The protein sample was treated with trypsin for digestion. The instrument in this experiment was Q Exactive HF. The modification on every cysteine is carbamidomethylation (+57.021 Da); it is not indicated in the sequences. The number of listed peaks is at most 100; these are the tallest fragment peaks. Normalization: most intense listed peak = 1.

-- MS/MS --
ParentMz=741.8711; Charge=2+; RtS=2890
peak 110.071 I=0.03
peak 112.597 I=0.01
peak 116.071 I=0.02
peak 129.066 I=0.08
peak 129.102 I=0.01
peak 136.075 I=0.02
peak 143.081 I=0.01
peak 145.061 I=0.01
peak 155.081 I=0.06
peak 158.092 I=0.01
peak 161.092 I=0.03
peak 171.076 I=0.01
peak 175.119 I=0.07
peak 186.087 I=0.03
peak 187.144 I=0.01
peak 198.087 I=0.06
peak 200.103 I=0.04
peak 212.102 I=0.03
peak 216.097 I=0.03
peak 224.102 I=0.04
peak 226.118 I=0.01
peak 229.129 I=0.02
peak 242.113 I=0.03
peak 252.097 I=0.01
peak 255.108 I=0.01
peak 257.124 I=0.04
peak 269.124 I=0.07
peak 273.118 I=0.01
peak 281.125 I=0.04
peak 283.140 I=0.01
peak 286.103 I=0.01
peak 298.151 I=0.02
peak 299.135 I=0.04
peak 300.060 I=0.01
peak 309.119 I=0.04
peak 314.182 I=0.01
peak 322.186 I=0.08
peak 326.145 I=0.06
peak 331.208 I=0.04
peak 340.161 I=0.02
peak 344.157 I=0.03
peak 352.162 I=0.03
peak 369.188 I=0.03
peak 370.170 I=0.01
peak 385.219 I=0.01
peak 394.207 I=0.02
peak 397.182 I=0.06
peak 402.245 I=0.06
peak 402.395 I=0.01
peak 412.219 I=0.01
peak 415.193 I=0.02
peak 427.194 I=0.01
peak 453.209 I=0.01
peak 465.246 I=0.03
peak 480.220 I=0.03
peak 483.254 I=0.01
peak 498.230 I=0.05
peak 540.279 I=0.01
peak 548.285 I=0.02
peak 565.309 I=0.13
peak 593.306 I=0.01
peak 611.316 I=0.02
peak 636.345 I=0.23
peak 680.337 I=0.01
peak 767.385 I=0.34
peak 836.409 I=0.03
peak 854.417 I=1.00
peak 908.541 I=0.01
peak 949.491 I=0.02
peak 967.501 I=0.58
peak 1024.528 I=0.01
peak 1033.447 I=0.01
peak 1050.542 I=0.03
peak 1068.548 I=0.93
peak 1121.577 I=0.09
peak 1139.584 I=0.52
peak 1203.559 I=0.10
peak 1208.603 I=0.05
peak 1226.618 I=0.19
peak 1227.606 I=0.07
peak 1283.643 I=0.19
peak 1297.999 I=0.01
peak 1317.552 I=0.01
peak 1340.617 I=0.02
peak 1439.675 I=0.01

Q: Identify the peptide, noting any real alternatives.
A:
1. AGAGSATLSMAYAGVR [0.99]

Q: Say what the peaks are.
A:
mz,ion
854.417,y8
1068.548,y10
967.501,y9
1139.584,y11
767.385,y7
636.345,y6
1283.643,y13
1226.618,y12
565.309,y5
1121.577,y11-18
129.066,b2
175.119,y1
402.245,y4
397.182,b6-18
326.145,b5-18
198.087,int. AGS-18
1208.603,y12-18
498.230,b7-18
331.208,y3
200.103,b3
257.124,b4
1050.542,y10-18
344.157,b5
186.087,int. GAG
836.409,y8-18
216.097,int. AGS
949.491,y9-18
548.285,y5-17
229.129,a4
136.075,immonium Y
415.193,b6
611.316,b8-18
385.219,y4-17
145.061,int. GS
314.182,y3-17
273.118,int. GAGS
158.092,y1-17

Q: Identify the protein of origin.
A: Malate dehydrogenase (G4VBJ0), residues 243 to 258.

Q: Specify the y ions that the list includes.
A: y1, y3, y4, y5, y6, y7, y8, y9, y10, y11, y12 and y13.

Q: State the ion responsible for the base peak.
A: The annotation at m/z 854.417 is y8, which stands for the last 8 residues (SMAYAGVR), charge 1+.

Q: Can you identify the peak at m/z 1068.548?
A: m/z 1068.548 is due to y10, that is, the last 10 residues (TLSMAYAGVR), charge 1+.